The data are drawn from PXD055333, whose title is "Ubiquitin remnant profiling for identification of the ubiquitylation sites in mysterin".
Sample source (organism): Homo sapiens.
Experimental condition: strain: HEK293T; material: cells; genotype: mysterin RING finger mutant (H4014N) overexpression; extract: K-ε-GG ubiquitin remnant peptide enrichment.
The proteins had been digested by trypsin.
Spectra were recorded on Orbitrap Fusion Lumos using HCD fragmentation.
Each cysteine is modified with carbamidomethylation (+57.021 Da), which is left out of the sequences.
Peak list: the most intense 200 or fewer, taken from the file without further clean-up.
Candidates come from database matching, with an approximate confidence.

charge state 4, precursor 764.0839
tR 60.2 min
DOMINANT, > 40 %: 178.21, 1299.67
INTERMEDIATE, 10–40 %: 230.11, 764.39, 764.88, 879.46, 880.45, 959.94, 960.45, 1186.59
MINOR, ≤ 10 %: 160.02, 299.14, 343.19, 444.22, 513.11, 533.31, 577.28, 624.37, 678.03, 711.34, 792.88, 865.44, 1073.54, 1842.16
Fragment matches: y6 at 879.46 | y8 +GH at 1073.54 | y11^2 +YGQ at 711.34 | y12^2 +Y at 792.88 | y15^2 +GNY at 959.94 | y15^2+i at 960.45
Proposed sequence: VCYYYDGDVGNYYYGQGHPMK[GG]PHR, probability 60%
Neutral mass: 3052.306 Da